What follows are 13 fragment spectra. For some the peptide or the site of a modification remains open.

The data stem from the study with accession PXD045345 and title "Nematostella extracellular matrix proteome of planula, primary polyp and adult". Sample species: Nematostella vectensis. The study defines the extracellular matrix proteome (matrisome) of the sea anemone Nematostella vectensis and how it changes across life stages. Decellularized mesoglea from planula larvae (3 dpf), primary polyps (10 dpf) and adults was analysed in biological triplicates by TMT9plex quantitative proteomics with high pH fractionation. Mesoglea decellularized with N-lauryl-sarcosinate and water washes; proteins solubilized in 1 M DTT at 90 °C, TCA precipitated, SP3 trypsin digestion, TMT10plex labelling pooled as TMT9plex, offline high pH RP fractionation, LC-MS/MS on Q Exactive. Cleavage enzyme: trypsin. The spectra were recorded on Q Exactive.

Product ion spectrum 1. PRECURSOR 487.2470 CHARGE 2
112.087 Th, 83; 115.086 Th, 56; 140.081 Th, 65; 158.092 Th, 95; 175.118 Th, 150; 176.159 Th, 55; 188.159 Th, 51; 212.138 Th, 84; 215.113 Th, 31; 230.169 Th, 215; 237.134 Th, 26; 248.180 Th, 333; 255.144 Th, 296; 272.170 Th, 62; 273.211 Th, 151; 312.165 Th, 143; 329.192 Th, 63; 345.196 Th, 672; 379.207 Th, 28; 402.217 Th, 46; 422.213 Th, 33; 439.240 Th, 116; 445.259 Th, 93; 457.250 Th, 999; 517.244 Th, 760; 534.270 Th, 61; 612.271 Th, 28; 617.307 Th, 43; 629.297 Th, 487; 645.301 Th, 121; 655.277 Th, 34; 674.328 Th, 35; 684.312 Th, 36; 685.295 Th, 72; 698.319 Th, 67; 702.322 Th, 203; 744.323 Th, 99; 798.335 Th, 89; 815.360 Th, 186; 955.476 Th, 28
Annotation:
ion	m/z
y1	175.12
y2	272.17
y3	329.19
y4	457.25
y6	629.30
b1	345.20
b2	402.22
b3	517.24
b4	645.30
b5	702.32
y1-NH3	158.09
y2-NH3	255.14
y3-NH3	312.17
y4-H2O	439.24
y6-NH3	612.27
b5-H2O	684.31
b5-NH3	685.30
a4	617.31
a5	674.33
R-NH3 immonium	112.09
cleaved tag	230.17
Proposed sequence: (tmt)-N(deam)GDQGPR [confident, 99%]
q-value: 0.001; Order not shown by the fragments: none

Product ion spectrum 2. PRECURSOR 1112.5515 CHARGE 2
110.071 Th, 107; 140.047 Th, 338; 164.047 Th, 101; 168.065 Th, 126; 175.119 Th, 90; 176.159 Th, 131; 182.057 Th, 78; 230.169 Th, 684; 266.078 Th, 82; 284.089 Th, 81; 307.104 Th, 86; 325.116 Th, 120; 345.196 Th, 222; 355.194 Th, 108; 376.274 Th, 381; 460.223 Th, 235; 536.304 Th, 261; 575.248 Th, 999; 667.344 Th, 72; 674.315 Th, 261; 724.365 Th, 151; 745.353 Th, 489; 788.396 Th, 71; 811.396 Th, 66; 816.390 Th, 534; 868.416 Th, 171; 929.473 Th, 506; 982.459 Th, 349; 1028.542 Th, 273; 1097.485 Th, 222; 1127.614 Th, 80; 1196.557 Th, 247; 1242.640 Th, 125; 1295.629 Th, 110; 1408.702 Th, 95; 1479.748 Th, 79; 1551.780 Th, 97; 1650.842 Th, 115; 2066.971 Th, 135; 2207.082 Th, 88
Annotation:
ion	m/z
y1	376.27
y2	536.30
y3	667.34
y4	724.37
y5	811.40
y6	868.42
y7	982.46
y8	1097.49
y9	1196.56
y10	1295.63
y11	1408.70
y12	1479.75
b1	345.20
b2	460.22
b3	575.25
b4	674.32
b5	745.35
b6	816.39
b7	929.47
b8	1028.54
b9	1127.61
b10	1242.64
a6	788.40
cleaved tag	230.17
Proposed sequence: (tmt)-DDDVAALVVDNGSGMC(cam)K(tmt) [confident, 99%]
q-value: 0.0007; Order not shown by the fragments: none

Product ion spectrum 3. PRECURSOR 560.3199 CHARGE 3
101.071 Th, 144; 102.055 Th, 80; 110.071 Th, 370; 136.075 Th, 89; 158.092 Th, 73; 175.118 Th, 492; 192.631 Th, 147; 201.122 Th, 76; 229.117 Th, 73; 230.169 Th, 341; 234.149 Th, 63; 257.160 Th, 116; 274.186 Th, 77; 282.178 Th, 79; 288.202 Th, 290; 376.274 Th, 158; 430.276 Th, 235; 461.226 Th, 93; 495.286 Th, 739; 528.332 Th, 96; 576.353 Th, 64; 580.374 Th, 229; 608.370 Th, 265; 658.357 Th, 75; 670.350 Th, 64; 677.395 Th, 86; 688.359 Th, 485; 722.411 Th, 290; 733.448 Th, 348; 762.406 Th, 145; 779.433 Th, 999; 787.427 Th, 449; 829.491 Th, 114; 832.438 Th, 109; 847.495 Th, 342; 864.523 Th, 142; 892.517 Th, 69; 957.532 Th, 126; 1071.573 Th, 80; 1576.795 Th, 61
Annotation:
ion	m/z
y1	175.12
y2	274.19
y4	430.28
y6	688.36
y7	787.43
y9	957.53
y10	1071.57
b2	495.29
b3	608.37
b4	722.41
b5	779.43
b6	892.52
y1-NH3	158.09
y2-NH3	257.16
y6-H2O	670.35
b5-NH3	762.41
a3	580.37
a6	864.52
VE-CO internal	201.12
VE internal	229.12
Q immonium	101.07
E immonium	102.06
H immonium	110.07
cleaved tag	230.17
Proposed sequence: (tmt)-HQLNGLVEEGVVR [likely, 75%]

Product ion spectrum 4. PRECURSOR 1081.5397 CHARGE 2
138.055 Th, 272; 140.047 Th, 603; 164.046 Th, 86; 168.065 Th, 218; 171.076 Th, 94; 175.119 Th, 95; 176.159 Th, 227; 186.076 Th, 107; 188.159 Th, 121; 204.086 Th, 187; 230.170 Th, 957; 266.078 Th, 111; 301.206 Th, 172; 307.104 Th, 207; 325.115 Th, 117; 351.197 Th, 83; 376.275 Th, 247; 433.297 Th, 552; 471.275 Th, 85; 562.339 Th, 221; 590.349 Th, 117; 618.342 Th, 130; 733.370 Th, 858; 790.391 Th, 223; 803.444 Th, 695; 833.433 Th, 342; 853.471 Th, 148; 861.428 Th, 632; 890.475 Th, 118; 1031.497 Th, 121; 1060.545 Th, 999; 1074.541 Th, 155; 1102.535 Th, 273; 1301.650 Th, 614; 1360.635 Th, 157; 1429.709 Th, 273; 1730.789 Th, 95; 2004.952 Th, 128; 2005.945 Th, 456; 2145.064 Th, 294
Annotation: no ion series assigned
Proposed sequence: unidentified

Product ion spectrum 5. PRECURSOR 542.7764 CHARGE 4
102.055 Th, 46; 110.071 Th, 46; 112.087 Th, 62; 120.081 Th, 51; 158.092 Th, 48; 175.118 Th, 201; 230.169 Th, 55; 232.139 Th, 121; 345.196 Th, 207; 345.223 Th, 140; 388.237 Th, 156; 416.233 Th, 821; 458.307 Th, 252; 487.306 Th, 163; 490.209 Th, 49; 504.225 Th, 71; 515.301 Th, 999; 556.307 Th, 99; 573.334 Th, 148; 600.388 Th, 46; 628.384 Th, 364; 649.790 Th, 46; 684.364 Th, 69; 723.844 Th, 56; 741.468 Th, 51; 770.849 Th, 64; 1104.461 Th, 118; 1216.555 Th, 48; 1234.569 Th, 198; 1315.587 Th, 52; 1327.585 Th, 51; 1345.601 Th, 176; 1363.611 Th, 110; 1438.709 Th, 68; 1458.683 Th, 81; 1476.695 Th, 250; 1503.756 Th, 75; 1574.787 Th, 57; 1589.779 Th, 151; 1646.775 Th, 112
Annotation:
ion	m/z
y1	175.12
y2	232.14
y3	345.22
y4	458.31
y5	573.33
y13 2+	770.85
b1	345.20
b2	416.23
b3	515.30
b4	628.38
b5	741.47
y1-NH3	158.09
y5-NH3	556.31
y6-H2O	684.36
y12-CH4SO	1363.61
y13-CH4SO	1476.70
y14-CH4SO	1589.78
b13-CH4SO	1646.78
a2	388.24
a3	487.31
a4	600.39
E immonium	102.06
R-NH3 immonium	112.09
cleaved tag	230.17
Proposed sequence: (tmt)-DAVLLEINPM(ox)SEDLLGR + a potassium ion in place of a proton (+37.956 Da) (site open) [likely, 70%]; else (tmt)-DAVLLEINP(ox)MSEDLLGR plus a potassium ion in place of a proton (+37.956 Da), site not determined [unlikely, 15%]
Positional isomers that this scan does not fully resolve.

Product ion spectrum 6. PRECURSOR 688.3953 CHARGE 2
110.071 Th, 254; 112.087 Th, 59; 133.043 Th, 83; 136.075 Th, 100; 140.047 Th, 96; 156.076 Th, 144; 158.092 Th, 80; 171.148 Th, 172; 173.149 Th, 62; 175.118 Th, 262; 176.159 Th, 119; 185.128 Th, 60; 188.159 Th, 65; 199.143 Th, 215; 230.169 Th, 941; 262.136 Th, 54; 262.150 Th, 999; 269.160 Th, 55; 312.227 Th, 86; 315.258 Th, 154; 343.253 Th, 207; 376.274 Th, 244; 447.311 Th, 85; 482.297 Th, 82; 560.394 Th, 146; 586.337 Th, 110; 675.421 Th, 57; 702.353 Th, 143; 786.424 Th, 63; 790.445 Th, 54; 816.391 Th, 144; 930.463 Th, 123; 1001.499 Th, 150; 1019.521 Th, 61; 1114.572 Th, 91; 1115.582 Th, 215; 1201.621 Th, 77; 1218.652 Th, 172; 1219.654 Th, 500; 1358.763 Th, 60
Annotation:
ion	m/z
y1	376.27
y2	447.31
y3	560.39
y4	675.42
y5	790.45
b1	343.25
b3	586.34
b5	816.39
a1	315.26
cleaved tag	230.17
Proposed sequence: (tmt)-LQDN(deam)DIAK(tmt) [confident, 99%]
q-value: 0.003; Order not shown by the fragments: Q2-D3

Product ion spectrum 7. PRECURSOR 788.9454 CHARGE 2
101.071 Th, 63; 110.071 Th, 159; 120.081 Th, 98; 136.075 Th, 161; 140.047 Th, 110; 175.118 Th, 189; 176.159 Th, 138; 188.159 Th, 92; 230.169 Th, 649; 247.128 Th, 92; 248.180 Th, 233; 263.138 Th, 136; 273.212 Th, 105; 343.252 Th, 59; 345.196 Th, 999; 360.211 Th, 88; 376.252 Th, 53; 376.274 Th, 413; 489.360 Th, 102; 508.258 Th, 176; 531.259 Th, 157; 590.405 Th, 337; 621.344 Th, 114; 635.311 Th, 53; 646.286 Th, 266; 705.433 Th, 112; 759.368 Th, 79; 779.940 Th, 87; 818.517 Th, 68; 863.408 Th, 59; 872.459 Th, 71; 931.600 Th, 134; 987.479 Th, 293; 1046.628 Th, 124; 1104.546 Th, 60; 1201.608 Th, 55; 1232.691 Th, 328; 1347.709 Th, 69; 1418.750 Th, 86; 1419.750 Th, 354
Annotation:
ion	m/z
y1	376.27
y2	489.36
y3	590.41
y4	705.43
y5	818.52
y6	931.60
y7	1046.63
y9	1232.69
b1	345.20
b3	531.26
b4	646.29
b5	759.37
b6	872.46
b7	987.48
b9	1201.61
precursor-H2O 2+	779.94
cleaved tag	230.17
Proposed sequence: (tmt)-N(deam)ADDLLDTLK(tmt) [confident, 99%]
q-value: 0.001; Order not shown by the fragments: A2-D3

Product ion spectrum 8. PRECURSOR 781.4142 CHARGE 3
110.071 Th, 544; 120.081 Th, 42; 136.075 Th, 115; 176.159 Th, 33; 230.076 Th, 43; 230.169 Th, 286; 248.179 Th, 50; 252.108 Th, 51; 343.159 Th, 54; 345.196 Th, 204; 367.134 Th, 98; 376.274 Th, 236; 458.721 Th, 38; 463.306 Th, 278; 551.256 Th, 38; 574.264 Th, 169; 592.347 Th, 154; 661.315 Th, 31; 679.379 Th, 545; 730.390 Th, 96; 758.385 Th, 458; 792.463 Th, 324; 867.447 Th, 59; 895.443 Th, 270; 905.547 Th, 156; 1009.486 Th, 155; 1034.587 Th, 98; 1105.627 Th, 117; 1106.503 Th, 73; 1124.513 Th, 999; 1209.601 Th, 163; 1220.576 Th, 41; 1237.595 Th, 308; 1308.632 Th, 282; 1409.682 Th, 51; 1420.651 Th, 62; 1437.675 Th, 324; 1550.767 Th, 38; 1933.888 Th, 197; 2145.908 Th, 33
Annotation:
ion	m/z
y1	376.27
y2	463.31
y3	592.35
y4	679.38
y5	792.46
y6	905.55
y7	1034.59
y8	1105.63
b1	345.20
b3	574.26
b5	758.39
b6	895.44
b7	1009.49
b8	1124.51
b9	1237.60
b10	1308.63
b11	1437.68
b12	1550.77
b8-H2O	1106.50
b9-NH3	1220.58
b11-NH3	1420.65
a5	730.39
a6	867.45
a9	1209.60
a11	1409.68
ND internal	230.08
HN internal	252.11
NDL internal	343.16
HND internal	367.13
H immonium	110.07
cleaved tag	230.17
Proposed sequence: (tmt)-N(deam)NDALHNDLAELISESK(tmt) [probable, 95%]
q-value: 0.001; Order not shown by the fragments: N2-D3, A4-L5

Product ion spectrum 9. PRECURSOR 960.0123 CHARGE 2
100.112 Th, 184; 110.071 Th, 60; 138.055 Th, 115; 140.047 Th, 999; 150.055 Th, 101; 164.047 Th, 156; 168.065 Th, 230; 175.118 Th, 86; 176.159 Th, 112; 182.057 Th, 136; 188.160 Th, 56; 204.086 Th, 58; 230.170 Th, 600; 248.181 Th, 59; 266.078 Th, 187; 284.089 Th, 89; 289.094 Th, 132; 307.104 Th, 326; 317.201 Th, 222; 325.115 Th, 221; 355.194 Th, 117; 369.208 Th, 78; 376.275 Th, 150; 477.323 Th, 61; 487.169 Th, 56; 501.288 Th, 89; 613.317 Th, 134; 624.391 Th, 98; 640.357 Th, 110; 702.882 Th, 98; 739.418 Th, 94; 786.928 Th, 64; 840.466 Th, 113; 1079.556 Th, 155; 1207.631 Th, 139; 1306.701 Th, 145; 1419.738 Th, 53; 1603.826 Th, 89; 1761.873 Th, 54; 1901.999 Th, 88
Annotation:
ion	m/z
y1	376.28
y2	477.32
y3	624.39
y4	739.42
y7	1079.56
b1	317.20
b3	501.29
b6	840.47
cleaved tag	230.17
Proposed sequence: (tmt)-SPSPLEPQDDFTK(tmt) [confident, 99%]
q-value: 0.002; Order not shown by the fragments: P2-S3, P4-E6, P7-D9

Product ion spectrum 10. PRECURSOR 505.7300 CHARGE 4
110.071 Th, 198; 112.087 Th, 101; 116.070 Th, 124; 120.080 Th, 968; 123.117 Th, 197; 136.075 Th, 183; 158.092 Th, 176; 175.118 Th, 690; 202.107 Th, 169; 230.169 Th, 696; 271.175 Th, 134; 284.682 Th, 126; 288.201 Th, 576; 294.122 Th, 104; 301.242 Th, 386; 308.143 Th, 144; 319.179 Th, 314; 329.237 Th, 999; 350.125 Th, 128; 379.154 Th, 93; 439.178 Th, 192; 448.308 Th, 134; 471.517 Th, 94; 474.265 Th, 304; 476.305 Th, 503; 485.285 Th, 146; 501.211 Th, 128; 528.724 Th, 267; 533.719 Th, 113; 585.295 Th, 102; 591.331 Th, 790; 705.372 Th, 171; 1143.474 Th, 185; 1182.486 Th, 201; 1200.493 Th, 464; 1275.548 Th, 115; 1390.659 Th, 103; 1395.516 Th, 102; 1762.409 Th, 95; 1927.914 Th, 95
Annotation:
ion	m/z
y1	175.12
y2	288.20
y4	474.27
y9 2+	528.72
y10	1143.47
y11	1200.49
b1	329.24
b2	476.31
b3	591.33
b4	705.37
y1-NH3	158.09
y2-NH3	271.18
y11-H2O	1182.49
a1	301.24
a2	448.31
R-NH3 immonium	112.09
F immonium	120.08
cleaved tag	230.17
Proposed sequence: (tmt)-VFDNDGSGMINEGELR + a calcium ion in place of two protons (+37.947 Da) (site open) [probable, 90%]

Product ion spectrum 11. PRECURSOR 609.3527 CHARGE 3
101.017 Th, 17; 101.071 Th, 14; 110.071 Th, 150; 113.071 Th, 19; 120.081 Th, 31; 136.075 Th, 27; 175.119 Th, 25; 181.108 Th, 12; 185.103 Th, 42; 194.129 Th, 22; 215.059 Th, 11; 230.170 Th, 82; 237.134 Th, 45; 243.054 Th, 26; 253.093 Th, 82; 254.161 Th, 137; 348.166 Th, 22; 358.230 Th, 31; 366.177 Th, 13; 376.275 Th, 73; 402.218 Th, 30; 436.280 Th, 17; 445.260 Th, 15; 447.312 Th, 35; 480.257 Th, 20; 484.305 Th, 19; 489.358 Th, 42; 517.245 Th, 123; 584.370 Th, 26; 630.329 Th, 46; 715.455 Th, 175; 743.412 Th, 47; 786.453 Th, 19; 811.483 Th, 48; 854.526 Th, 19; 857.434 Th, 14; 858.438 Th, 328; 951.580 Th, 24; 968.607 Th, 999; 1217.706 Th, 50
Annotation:
ion	m/z
y1	376.28
y2	489.36
y4	715.46
y4 2+	358.23
y5 2+	436.28
y6	968.61
b2	402.22
b3	517.25
b4	630.33
b5	743.41
b6	858.44
y5-NH3	854.53
y6-NH3	951.58
PR internal	254.16
PRPE internal	480.26
cleaved tag	230.17
Proposed sequence: (tmt)-GDDLLDPRPEIK(tmt) [confident, 99%]
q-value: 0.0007; Order not shown by the fragments: G1-D2, P9-E10

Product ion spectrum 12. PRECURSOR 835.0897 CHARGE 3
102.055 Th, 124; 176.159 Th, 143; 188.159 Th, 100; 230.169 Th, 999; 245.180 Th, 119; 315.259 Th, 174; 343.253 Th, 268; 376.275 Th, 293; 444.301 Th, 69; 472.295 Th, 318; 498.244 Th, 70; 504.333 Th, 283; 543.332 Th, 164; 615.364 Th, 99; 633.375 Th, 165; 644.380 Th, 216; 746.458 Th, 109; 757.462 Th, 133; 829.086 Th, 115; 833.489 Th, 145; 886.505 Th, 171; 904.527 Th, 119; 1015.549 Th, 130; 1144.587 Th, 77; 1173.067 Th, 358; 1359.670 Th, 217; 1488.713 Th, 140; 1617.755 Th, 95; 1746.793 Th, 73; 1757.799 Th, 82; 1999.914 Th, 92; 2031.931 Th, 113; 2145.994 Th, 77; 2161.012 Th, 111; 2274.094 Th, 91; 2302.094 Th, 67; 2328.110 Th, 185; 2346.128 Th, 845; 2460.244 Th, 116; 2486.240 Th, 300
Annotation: no ion series assigned
Proposed sequence: not identified

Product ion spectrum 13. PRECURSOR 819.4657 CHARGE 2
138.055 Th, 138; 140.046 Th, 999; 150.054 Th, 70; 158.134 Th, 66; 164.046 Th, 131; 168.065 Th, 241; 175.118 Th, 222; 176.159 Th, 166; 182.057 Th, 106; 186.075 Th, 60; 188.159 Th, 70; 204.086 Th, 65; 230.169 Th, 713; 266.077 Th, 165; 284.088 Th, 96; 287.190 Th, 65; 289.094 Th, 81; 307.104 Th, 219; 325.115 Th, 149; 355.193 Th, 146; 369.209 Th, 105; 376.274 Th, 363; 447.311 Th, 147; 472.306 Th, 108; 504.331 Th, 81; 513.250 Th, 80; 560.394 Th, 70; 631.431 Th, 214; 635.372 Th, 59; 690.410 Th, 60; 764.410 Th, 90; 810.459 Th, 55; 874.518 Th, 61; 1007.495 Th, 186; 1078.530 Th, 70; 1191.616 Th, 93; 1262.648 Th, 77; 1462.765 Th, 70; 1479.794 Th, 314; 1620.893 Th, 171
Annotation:
ion	m/z
y1	376.27
y2	447.31
y3	560.39
y4	631.43
b2	472.31
b6	1007.50
b7	1078.53
b8	1191.62
b9	1262.65
precursor-H2O 2+	810.46
cleaved tag	230.17
Proposed sequence: NK(tmt)QEYDALAK(tmt) [confident, 99%]
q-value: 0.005; Order not shown by the fragments: N1-K2, Q3-D6